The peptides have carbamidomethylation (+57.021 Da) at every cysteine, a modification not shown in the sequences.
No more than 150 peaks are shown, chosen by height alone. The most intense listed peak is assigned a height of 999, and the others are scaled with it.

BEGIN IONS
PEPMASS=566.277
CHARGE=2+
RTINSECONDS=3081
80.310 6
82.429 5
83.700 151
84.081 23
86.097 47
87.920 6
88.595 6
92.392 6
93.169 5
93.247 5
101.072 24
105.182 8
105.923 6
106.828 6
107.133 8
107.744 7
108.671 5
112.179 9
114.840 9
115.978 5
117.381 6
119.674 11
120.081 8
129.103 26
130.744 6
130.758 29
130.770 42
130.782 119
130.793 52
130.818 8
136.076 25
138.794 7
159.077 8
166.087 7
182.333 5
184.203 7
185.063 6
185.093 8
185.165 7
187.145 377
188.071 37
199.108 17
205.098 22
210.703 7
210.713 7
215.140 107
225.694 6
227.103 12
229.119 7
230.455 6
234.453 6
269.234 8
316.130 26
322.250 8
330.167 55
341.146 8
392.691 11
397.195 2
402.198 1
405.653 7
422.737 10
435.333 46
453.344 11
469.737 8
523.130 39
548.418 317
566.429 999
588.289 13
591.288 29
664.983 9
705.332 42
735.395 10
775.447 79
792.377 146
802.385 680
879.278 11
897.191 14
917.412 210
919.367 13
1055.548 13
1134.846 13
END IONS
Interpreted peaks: 205.098 [y1]; 591.288 [y4]; 705.332 [y5]; 802.385 [y6]; 917.412 [y7]; 215.140 [b2]; 330.167 [b3]; 316.130 [y2-H2O]; 392.691 [y6-H2O^2]; 187.145 [a2]; 229.119 [int LD]; 86.097 [immonium L/I]
Likeliest peptide: TLDPNTREW (99%)
Modifications: none
Formula: C49H74N14O17
Explained intensity: 39%
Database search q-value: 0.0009
Protein: Cytoplasmic dynein 1 heavy chain 1 (DYNC1H1, Q14204)
Location: 2267-2275
Observed mass: 1130.539 Da
Order taken from the database: T1-L2, T6-E8

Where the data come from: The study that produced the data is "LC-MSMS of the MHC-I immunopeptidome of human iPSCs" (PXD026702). Origin (species): Homo sapiens. The experiment did not involve protease digestion of the sample. Data were collected on Q Exactive HF.